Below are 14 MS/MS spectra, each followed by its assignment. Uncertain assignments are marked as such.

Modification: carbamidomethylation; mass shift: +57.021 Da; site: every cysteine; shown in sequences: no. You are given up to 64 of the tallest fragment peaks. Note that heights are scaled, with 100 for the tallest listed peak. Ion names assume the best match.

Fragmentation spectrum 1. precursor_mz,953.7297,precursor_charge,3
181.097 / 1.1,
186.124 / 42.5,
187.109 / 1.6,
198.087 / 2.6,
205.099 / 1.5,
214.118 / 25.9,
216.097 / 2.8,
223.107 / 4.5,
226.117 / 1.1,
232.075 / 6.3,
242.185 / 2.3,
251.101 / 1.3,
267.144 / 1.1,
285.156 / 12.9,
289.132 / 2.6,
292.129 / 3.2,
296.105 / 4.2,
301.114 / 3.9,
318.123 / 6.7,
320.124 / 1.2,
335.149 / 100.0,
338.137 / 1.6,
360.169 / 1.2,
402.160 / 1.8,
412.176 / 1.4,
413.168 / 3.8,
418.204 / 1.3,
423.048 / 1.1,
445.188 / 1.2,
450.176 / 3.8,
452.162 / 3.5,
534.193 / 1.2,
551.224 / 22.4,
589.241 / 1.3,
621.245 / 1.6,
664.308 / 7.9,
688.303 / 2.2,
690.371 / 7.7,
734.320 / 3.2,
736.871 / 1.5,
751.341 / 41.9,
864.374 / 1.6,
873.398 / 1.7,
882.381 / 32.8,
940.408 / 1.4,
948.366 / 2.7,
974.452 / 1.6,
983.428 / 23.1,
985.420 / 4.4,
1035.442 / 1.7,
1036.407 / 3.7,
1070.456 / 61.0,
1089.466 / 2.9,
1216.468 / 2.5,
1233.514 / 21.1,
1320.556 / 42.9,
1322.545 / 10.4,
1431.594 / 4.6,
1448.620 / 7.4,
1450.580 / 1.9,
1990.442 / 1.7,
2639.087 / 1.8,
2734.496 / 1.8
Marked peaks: y2 (335.149); y3 (450.176); y4 (551.224); y5 (664.308); y6 (751.341); y7 (882.381); y8 (983.428); y9 (1070.456); y10 (1233.514); y11 (1320.556); y12 (1448.620); b2 (214.118); b3 (285.156); b4 (445.188); b6 (688.303); b8 (873.398); y2-NH3 (318.123); y4-NH3 (534.193); y6-NH3 (734.320); y7-H2O (864.374); y12-NH3 (1431.594); b3-H2O (267.144); a2 (186.124); TN-H2O internal (198.087); TN internal (216.097); SY-CO internal (223.107); AC internal (232.075); SY internal (251.101); CK internal (289.132); YQ internal (292.129); N[Deamidated]GQ internal (301.114); SYS-H2O internal (320.124); SYS internal (338.137); ACK internal (360.169); N[Deamidated]GQT internal (402.160); CYQ internal (452.162)
Putative peptide: NVACKN[Deamidated]GQTNCYQSYSTMSITDCR
Confidence: likely, 65%

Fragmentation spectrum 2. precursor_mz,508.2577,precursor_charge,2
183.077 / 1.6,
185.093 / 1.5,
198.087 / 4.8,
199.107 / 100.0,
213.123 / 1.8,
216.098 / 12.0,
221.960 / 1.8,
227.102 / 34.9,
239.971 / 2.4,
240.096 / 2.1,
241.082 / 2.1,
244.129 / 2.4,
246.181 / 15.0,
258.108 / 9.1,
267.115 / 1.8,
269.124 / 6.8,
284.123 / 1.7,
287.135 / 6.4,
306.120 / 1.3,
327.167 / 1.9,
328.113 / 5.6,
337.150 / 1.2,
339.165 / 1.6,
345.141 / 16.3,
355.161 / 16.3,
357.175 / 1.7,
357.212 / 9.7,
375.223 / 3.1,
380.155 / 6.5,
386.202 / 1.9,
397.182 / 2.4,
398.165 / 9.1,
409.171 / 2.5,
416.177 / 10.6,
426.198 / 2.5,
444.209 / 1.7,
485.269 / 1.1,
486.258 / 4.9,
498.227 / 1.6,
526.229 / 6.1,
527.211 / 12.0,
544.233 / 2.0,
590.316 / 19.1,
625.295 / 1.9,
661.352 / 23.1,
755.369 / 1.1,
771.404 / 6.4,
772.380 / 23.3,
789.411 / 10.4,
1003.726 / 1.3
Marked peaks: none made
Putative peptide: no reliable match

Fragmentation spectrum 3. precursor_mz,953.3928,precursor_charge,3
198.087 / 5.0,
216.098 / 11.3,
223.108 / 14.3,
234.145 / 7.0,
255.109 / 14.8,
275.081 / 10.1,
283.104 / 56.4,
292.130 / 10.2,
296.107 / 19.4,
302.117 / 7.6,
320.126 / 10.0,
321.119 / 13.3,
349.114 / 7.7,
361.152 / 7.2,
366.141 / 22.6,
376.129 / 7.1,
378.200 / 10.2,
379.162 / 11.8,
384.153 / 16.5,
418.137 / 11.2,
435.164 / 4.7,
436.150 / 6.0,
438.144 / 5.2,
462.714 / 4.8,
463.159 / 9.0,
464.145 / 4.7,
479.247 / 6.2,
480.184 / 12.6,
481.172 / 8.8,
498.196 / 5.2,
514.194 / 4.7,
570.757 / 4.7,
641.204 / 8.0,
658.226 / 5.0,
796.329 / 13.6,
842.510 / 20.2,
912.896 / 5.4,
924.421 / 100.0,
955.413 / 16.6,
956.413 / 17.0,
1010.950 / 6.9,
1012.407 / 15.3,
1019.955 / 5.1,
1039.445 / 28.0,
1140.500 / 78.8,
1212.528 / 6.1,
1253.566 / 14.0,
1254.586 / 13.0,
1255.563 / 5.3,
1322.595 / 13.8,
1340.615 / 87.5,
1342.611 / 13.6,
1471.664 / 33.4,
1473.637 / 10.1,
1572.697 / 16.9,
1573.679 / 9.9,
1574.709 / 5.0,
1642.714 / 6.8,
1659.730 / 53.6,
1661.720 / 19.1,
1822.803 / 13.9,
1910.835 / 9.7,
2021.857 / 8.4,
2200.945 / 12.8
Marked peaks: y2 (234.145); y4 (378.200); y5 (479.247); y8 (924.421); y8^2 (462.714); y9 (1039.445); y10 (1140.500); y10^2 (570.757); y11 (1253.566); y12 (1340.615); y13 (1471.664); y14 (1572.697); y15 (1659.730); y16 (1822.803); y17^2 (955.413); y19 (2200.945); b3 (283.104); b4 (384.153); b5 (498.196); b6 (658.226); y12-H2O (1322.595); y15-NH3 (1642.714); y18-NH3^2 (1010.950); b4-H2O (366.141); b5-H2O (480.184); b5-NH3 (481.172); b6-NH3 (641.204); a3 (255.109); TN-H2O internal (198.087); TN internal (216.098); NC internal (275.081); YQ internal (292.130); STM-H2O internal (302.117); STM internal (320.126); YQS-H2O internal (361.152); TNC internal (376.129); YQS internal (379.162); NCY internal (438.144)
Putative peptide: N[Ammonia-loss]GQTNCYQSYSTMSITDCRETGSSK
Confidence: likely, 70%

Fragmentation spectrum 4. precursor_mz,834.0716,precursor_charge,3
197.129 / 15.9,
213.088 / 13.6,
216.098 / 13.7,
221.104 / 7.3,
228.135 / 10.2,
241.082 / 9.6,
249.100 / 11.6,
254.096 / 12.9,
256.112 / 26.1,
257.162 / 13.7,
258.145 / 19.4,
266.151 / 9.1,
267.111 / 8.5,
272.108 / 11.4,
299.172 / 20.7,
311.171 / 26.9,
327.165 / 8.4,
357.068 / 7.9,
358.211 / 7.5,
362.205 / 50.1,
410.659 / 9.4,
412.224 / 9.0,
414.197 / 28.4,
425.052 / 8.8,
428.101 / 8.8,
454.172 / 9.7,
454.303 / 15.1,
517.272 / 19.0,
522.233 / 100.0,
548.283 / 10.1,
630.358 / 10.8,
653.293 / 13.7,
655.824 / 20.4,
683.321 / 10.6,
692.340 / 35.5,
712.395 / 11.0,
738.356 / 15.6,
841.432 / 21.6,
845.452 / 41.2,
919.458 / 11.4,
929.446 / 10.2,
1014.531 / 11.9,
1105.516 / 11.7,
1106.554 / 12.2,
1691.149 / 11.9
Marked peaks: y3 (362.205); y4 (522.233); y6 (692.340); y8 (919.458); y10 (1105.516); y20^2 (1106.554); b6 (683.321); b8 (929.446); y2-H2O (257.162); y2-NH3 (258.145); b2-NH3 (272.108); VQA internal (299.172); ADVQ internal (414.197)
Putative peptide: CKPVN[Ammonia-loss]TFVHESLADVQAVCSQK
Confidence: long shot, 35%

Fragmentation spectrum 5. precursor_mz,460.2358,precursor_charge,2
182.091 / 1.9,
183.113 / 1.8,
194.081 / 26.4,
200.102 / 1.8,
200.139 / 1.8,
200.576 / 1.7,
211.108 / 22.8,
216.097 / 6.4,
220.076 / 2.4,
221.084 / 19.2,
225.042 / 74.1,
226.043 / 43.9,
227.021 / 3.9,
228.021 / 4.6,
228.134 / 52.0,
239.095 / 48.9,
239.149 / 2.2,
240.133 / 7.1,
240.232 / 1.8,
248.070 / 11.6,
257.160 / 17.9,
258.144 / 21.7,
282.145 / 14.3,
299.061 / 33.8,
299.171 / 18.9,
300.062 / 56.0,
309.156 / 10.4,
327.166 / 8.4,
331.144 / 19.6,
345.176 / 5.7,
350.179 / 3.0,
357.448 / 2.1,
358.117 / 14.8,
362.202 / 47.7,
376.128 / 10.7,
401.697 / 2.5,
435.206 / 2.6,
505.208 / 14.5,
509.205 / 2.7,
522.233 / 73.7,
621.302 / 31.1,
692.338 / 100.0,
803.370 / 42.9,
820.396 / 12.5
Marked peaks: y3 (362.202); y4 (522.233); y5 (621.302); y6 (692.338); y7 (820.396); b2 (228.134); b3 (299.171); y2-H2O (257.160); y2-NH3 (258.144); y3-NH3 (345.176); y4-NH3 (505.208); y7-NH3 (803.370); y7-H2O^2 (401.697); b2-NH3 (211.108); b3-NH3 (282.145); a2 (200.139); QA internal (200.102); SQ internal (216.097); CS-CO internal (220.076); CS internal (248.070); AVC internal (331.144); CSQ-H2O internal (358.117); CSQ internal (376.128)
Putative peptide: VQAVCSQK
Confidence: near certain, 99%
Chemical formula: C37H66N12O13S | Explained intensity: 61% | Protein: Ribonuclease pancreatic (RNASE1, P61823) | Protein's organism: Bos taurus

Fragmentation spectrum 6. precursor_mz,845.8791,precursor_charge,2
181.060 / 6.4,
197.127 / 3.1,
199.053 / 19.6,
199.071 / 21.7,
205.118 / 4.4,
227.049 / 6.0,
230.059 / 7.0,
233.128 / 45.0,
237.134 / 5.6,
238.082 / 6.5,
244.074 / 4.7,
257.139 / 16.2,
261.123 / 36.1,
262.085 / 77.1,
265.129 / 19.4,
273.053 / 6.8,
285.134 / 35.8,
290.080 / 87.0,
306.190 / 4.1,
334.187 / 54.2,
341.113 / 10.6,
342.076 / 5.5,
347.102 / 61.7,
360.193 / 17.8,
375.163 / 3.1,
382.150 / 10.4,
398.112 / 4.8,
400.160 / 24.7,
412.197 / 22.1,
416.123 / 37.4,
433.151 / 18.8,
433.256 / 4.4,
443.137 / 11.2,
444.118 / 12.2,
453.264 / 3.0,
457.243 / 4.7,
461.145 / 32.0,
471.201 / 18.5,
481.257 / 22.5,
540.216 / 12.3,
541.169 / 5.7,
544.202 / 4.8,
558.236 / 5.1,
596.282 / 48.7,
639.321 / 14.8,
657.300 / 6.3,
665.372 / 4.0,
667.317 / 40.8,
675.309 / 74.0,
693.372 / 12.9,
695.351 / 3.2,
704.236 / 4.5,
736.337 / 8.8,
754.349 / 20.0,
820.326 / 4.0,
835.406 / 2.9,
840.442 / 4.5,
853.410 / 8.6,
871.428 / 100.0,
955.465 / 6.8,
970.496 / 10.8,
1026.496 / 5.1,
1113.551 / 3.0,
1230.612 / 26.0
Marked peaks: y2 (205.118); y6 (675.309); y8 (871.428); y9 (970.496); y11 (1230.612); b2 (290.080); b3 (347.102); b4 (461.145); b7 (820.326); y6-H2O (657.300); y8-H2O (853.410); b4-H2O (443.137); b4-NH3 (444.118); b5-NH3 (541.169); b6-NH3 (704.236); a2 (262.085); a4 (433.151); VP internal (197.127); PY-CO internal (233.128); VH internal (237.134); HF-CO internal (257.139); PY internal (261.123); HF internal (285.134); PVH internal (334.187); PYV internal (360.193); NPY internal (375.163); HFD internal (400.160); VPVH internal (433.256); PYVP internal (457.243); HFDA internal (471.201); PVHF internal (481.257); PVHFD internal (596.282); PVHFDA internal (667.317); PYVPVH internal (693.372)
Putative peptide: CEGNPYVPVHFDASV
Confidence: near certain, 99%
Chemical formula: C75H107N19O24S | Explained intensity: 76% | Protein: Ribonuclease pancreatic (RNASE1, P61823) | Protein's organism: Bos taurus

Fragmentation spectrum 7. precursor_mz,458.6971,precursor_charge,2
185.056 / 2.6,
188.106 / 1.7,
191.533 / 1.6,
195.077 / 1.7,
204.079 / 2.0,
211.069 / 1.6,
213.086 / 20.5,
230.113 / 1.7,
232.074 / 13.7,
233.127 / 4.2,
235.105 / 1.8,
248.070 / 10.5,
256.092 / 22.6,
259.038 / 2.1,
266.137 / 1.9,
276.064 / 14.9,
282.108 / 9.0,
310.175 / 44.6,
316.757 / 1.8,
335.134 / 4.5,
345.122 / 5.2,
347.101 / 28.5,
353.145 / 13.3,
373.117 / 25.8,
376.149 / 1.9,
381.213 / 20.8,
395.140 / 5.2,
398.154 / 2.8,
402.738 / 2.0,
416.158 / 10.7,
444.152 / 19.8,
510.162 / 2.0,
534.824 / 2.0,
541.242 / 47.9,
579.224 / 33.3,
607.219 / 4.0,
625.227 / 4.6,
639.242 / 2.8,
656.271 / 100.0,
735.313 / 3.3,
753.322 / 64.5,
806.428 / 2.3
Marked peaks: y2 (310.175); y3 (381.213); y4 (541.242); y5 (656.271); y6 (753.322); b3 (376.149); b5 (607.219); y5-NH3 (639.242); a2 (233.127); a5 (579.224); CA-CO internal (204.079); PN[Deamidated] internal (213.086); CA internal (232.074); AY internal (235.105); N[Deamidated]C-CO internal (248.070); N[Deamidated]C internal (276.064); N[Deamidated]CA internal (347.101); PN[Deamidated]C internal (373.117); CAY internal (395.140); PN[Deamidated]CA internal (444.152); N[Deamidated]CAY internal (510.162)
Putative peptide: YPN[Deamidated]CAYK
Confidence: near certain, 99%
Chemical formula: C41H57N9O13S | Explained intensity: 83% | Protein: Ribonuclease pancreatic (RNASE1, P61823) | Protein's organism: Bos taurus

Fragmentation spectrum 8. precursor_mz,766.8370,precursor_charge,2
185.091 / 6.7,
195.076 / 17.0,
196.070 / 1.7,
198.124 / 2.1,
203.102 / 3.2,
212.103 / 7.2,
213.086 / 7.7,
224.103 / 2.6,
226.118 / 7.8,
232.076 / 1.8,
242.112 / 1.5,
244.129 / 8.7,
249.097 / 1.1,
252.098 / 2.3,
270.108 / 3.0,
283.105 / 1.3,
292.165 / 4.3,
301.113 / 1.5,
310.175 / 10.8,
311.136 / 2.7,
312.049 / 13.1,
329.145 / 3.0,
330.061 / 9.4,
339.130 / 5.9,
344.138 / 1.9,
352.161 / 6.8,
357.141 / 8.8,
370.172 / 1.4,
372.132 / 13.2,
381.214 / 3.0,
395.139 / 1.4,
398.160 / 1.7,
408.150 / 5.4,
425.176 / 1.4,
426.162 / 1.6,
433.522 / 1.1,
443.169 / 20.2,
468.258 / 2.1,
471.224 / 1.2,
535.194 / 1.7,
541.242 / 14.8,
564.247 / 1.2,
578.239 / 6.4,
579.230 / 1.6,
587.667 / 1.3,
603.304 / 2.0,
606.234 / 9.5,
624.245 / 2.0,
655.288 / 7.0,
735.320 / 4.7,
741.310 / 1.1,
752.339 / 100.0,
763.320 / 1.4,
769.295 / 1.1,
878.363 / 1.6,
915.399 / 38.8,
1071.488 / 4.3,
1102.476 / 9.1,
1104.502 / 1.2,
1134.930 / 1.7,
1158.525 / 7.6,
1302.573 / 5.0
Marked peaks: y2 (310.175); y3 (381.214); y4 (541.242); y5 (655.288); y6 (752.339); y7 (915.399); y8 (1071.488); y9 (1158.525); y11 (1302.573); y2-H2O (292.165); y6-NH3 (735.320); b2-H2O (213.086); b3-H2O (270.108); b4-H2O (357.141); b7-H2O (763.320); a2 (203.102); PN internal (212.103); SK[Formyl]-H2O internal (226.118); CA internal (232.076); SK[Formyl] internal (244.129); PNC internal (372.132); CAY internal (395.139); PNCA internal (443.169); YPNC internal (535.194); PNCAY internal (606.234)
Putative peptide: ETGSSK[Formyl]YPNCAYK
Confidence: very likely, 90%
Chemical formula: C65H97N17O24S | Explained intensity: 70% | Protein: Ribonuclease pancreatic (RNASE1, P61823) | Protein's organism: Bos taurus

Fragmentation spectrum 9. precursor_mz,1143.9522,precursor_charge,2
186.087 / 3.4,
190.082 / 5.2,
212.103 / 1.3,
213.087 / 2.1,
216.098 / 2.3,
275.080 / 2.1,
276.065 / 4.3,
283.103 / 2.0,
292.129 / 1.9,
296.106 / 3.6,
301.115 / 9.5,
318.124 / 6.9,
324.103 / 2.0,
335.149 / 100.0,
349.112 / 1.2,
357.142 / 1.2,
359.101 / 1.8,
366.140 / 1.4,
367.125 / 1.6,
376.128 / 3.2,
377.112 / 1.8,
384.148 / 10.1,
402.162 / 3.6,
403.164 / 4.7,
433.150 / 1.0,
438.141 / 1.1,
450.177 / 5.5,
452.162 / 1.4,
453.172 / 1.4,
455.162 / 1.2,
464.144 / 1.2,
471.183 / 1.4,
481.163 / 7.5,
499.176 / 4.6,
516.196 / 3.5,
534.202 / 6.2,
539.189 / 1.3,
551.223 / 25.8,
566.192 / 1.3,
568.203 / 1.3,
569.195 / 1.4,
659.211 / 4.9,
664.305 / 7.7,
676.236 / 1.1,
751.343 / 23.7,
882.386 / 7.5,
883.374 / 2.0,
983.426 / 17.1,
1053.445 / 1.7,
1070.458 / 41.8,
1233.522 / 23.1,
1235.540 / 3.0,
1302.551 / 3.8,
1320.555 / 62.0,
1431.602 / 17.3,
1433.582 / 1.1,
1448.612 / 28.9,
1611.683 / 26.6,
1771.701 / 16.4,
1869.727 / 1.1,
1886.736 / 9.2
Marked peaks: y2 (335.149); y3 (450.177); y4 (551.223); y5 (664.305); y6 (751.343); y7 (882.386); y8 (983.426); y9 (1070.458); y10 (1233.522); y11 (1320.555); y12 (1448.612); y13 (1611.683); y14 (1771.701); b3 (301.115); b4 (402.162); b5 (516.196); b6 (676.236); y2-NH3 (318.124); y3-NH3 (433.150); y4-NH3 (534.202); y9-NH3 (1053.445); y11-H2O (1302.551); y12-NH3 (1431.602); b3-H2O (283.103); b4-H2O (384.148); b5-NH3 (499.176); b6-NH3 (659.211); GQ internal (186.087); TN internal (216.098); NC internal (275.080); DC internal (276.065); YQ internal (292.129); CY-CO internal (296.106); CY internal (324.103); TDC-H2O internal (359.101); TNC internal (376.128); TDC internal (377.112); NCY internal (438.141); CYQ internal (452.162); TNCY internal (539.189)
Putative peptide: N[Deamidated]GQTNCYQSYSTMSITDCR
Confidence: very likely, 95%
Chemical formula: C90H139N27O37S3 | Explained intensity: 90% | Protein: Ribonuclease pancreatic (RNASE1, P61823) | Protein's organism: Bos taurus

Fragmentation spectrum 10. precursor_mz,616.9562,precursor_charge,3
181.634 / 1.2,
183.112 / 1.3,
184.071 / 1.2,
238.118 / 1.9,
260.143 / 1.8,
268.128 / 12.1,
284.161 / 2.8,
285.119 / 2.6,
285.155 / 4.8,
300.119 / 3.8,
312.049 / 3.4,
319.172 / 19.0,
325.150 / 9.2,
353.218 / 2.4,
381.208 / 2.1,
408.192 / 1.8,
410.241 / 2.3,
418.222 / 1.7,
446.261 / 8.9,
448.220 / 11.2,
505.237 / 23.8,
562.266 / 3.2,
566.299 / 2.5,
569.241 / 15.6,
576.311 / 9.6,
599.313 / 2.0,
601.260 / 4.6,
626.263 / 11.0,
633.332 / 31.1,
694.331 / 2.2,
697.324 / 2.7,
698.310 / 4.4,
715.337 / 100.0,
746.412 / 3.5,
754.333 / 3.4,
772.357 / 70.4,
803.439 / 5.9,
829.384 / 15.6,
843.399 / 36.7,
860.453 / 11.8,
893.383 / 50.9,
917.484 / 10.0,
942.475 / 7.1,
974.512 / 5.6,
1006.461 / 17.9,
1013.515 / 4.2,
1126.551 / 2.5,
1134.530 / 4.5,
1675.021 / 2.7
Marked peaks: y3 (319.172); y4 (448.220); y5 (505.237); y7 (715.337); y8 (772.357); y9 (843.399); y11 (1013.515); y12 (1126.551); b3 (268.128); b4 (325.150); b6 (569.241); b7 (626.263); b10 (893.383); b11 (1006.461); b13 (1134.530); y6-NH3 (601.260); y7-H2O (697.324); y7-NH3 (698.310); b7-CH4SO (562.266); b10-CH4SO (829.384); b11-CH4SO (942.475); P[Oxidation]GL internal (284.161); P[Oxidation]GE internal (300.119)
Putative peptide: GPP[Oxidation]GPM[Oxidation]GPP[Oxidation]GLAGPP[Oxidation]GESGR
Confidence: toss-up, 45%
Other possibilities: GPP[Oxidation]GP[Oxidation]MGPP[Oxidation]GLAGPP[Oxidation]GESGR - long shot, 25%
Localization is not certain.

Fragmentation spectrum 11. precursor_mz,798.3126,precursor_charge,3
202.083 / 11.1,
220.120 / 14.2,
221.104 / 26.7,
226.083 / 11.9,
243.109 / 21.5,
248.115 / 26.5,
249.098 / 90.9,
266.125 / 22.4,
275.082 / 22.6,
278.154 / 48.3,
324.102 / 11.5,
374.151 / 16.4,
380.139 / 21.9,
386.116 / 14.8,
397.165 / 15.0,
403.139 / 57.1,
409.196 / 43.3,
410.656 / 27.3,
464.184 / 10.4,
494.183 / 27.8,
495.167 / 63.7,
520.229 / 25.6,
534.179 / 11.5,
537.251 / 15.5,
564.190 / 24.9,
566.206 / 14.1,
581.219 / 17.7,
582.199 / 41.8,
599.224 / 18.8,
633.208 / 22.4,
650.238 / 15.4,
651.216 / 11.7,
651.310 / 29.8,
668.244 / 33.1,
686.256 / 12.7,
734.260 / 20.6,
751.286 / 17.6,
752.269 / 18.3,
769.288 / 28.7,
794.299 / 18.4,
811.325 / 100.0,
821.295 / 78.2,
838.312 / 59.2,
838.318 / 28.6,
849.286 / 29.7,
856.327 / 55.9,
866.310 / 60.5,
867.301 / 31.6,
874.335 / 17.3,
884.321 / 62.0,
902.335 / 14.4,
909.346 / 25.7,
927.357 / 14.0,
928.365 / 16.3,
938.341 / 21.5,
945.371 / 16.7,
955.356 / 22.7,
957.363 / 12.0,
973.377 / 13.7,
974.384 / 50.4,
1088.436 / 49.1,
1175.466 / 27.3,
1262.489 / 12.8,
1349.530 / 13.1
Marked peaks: y2 (278.154); y3 (409.196); y4 (537.251); y6 (811.325); y7 (974.384); y8 (1088.436); y9 (1175.466); y10 (1262.489); y11 (1349.530); b2 (266.125); b3 (397.165); b5 (599.224); b6 (686.256); b8 (902.335); b9 (973.377); y4-NH3 (520.229); y6-NH3 (794.299); y7-NH3 (957.363); b2-H2O (248.115); b2-NH3 (249.098); b3-NH3 (380.139); b4-H2O (494.183); b4-NH3 (495.167); b5-H2O (581.219); b5-NH3 (582.199); b6-H2O (668.244); b7-H2O (769.288); b8-H2O (884.321); b9-H2O (955.356); a8 (874.335); a9 (945.371); SN internal (202.083); NQ internal (243.109); CN internal (275.082); YC internal (324.102); NQM internal (374.151); CNQ internal (403.139); CNQM internal (534.179); YCNQ internal (566.206)
Putative peptide: QHMDSSTS[Formyl]AASSSNYCNQMMK
Confidence: toss-up, 55%
Other possibilities: QHMDSST[Formyl]SAASSSNYCNQMMK - long shot, 20%; QHMDSSTSAAS[Formyl]SSNYCNQMMK - long shot, 10%
Localization is not certain.
Protein: Ribonuclease pancreatic (RNASE1, P61823) | Protein's organism: Bos taurus

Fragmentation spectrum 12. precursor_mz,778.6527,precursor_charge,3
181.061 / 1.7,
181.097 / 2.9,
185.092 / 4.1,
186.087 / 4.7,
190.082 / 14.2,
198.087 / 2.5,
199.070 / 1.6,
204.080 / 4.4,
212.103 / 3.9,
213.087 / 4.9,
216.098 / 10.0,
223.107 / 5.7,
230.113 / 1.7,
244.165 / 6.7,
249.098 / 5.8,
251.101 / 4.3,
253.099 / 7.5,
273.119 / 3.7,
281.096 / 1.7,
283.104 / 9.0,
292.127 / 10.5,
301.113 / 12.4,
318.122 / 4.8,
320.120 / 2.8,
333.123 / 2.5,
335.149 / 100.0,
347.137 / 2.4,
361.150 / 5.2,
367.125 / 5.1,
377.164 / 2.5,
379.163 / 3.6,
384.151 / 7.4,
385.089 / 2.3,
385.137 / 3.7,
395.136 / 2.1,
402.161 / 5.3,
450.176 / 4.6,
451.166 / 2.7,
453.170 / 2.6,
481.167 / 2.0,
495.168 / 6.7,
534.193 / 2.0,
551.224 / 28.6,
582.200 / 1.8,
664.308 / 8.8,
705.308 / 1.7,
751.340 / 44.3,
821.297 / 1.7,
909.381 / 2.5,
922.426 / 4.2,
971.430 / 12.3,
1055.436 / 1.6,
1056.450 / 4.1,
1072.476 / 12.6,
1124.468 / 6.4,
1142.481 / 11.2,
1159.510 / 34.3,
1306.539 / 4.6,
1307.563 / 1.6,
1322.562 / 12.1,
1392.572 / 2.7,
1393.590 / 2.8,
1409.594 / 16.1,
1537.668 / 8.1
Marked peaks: y2 (335.149); y3 (450.176); y11 (1306.539); b3 (301.113); y2-NH3 (318.122); b3-H2O (283.104); a2 (216.098); a3 (273.119)
Putative peptide: ENGMETPMHENPDNSSIDCR at M+1
Confidence: toss-up, 45%
Other possibilities: FLKNTMSNGYEDHM[Oxidation]AEDCR - long shot, 10%
More than one peptide fits the precursor and some of the fragments.

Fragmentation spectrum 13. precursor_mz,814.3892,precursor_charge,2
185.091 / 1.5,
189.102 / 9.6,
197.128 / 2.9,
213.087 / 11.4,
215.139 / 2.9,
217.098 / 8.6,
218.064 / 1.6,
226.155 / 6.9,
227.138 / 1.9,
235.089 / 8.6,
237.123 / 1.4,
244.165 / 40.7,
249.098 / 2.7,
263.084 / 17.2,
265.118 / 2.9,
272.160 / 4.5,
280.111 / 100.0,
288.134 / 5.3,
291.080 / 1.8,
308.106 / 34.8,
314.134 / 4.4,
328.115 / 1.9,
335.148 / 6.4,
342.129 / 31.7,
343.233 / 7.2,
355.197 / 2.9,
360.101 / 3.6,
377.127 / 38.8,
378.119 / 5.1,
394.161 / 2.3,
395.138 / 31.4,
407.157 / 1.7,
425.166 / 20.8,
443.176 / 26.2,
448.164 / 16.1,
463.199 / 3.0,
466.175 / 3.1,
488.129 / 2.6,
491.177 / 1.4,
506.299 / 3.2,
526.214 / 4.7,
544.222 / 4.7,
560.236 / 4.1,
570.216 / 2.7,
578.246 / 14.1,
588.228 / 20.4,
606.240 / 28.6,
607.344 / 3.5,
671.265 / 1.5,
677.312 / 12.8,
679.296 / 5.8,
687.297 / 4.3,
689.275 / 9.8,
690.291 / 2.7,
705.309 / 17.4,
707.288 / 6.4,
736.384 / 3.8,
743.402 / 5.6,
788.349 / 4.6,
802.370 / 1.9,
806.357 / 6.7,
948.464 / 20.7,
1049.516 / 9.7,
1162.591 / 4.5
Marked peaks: y2 (244.165); y3 (343.233); y4 (506.299); y5 (607.344); y6 (736.384); y8 (948.464); y9 (1049.516); y10 (1162.591); b2 (308.106); b3 (395.138); b4 (466.175); y2-H2O (226.155); y2-NH3 (227.138); b3-H2O (377.127); b4-H2O (448.164); a2 (280.111); PD-CO internal (185.091); VP internal (197.128); PD internal (213.087); LT internal (215.139); TY-CO internal (237.123); TY internal (265.118); SAL internal (272.160); TPD internal (314.134); PDE internal (342.129); ETY internal (394.161); TPDE internal (443.176); PDETY internal (606.240); PDETYV internal (705.309)
Putative peptide: CFSALTPDETYVPK
Confidence: near certain, 99%
Chemical formula: C73H110N16O24S | Explained intensity: 68% | Protein: Albumin (ALB, P02769) | Protein's organism: Bos taurus

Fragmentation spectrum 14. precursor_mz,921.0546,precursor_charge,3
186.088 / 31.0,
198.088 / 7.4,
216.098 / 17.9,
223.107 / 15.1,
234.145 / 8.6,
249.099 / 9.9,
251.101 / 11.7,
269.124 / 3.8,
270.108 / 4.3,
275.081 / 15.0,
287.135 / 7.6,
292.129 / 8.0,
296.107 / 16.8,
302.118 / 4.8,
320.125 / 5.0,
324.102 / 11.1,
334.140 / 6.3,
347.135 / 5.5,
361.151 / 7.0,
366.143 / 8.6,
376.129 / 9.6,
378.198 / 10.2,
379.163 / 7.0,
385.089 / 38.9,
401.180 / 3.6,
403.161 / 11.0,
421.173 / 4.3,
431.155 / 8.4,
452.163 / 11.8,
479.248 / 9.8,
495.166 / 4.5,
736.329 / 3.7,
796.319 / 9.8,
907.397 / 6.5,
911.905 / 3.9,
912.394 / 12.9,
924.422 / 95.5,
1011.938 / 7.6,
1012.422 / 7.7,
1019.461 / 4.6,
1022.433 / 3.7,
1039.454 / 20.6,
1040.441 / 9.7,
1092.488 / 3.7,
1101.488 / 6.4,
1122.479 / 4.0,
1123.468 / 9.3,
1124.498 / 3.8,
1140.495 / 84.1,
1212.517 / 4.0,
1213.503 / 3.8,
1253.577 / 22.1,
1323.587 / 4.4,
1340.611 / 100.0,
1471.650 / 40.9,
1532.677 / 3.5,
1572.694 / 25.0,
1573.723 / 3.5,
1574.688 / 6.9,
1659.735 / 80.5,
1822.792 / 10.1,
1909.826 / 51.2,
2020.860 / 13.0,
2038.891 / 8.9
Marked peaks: y2 (234.145); y4 (378.198); y5 (479.248); y8 (924.422); y9 (1039.454); y10 (1140.495); y11 (1253.577); y12 (1340.611); y13 (1471.650); y13^2 (736.329); y14 (1572.694); y15 (1659.735); y16 (1822.792); y16^2 (911.905); y17 (1909.826); b2 (186.088); b3 (287.135); b4 (401.180); y8-NH3 (907.397); y9-NH3 (1022.433); y10-H2O (1122.479); y10-NH3 (1123.468); y12-NH3 (1323.587); y18-NH3 (2020.860); b3-H2O (269.124); b3-NH3 (270.108); TN-H2O internal (198.088); TN internal (216.098); SY-CO internal (223.107); SY internal (251.101); NC internal (275.081); YQ internal (292.129); CY-CO internal (296.107); CY internal (324.102); YQS-H2O internal (361.151); TNC internal (376.129); YQS internal (379.163); CYQ internal (452.163)
Putative peptide: GQTNCYQSYSTMSITDCRETGSSK
Confidence: near certain, 99%
Chemical formula: C109H173N33O45S3 | Explained intensity: 80% | Protein: Ribonuclease pancreatic (RNASE1, P61823) | Protein's organism: Bos taurus

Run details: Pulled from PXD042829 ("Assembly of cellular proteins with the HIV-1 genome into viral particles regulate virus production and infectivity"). The biological source of the sample is Homo sapiens. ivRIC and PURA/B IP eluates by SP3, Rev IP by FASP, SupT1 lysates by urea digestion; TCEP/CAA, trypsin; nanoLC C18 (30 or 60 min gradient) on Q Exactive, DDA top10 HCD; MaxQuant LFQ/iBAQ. Protein digestion was performed with trypsin. These spectra were measured on Q Exactive. The peak lists were processed by MaxQuant, which moves fragments of known charge to their 1+ m/z.